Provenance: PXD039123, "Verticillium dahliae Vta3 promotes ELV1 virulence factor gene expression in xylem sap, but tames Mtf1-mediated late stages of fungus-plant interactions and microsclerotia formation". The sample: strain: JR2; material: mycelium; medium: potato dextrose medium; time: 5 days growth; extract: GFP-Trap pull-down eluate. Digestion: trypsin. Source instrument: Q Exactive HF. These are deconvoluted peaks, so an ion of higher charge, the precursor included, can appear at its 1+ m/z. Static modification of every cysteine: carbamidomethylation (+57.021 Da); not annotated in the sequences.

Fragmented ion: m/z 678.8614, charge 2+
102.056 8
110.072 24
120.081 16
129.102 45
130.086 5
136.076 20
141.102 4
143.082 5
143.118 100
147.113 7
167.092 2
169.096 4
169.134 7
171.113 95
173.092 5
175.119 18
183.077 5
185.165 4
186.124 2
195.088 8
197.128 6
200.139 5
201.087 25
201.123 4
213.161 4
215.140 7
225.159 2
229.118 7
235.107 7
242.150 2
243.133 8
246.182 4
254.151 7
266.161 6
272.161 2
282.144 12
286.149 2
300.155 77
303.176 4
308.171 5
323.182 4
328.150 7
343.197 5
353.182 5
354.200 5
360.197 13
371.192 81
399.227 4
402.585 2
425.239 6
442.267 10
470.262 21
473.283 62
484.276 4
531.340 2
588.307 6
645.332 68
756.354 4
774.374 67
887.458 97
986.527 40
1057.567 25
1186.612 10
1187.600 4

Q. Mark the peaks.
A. y1 at 175.119 | y2 at 303.176 | y3 at 360.197 | y4 at 473.283 | y5 at 588.307 | y6 at 645.332 | y7 at 774.374 | y8 at 887.458 | y9 at 986.527 | y10 at 1057.567 | y11 at 1186.612 | b2 at 171.113 | b3 at 300.155 | b4 at 371.192 | b5 at 470.262 | y2-17 at 286.149 | b3-18 at 282.144 | b4-18 at 353.182 | a2 at 143.118 | a3 at 272.161 | a4 at 343.197 | a5 at 442.267 | int(EA-28) at 173.092 | int(EA-18) at 183.077 | int(VI-28) at 185.165 | int(EA) at 201.087 | int(VE-28) at 201.123 | int(VI) at 213.161 | int(IE-28) at 215.140 | int(VE) at 229.118 | int(IE) at 243.133 | int(VEAV) at 399.227 | imm(E) at 102.056

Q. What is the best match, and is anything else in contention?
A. AVEAVIEGDLGQR (0.99)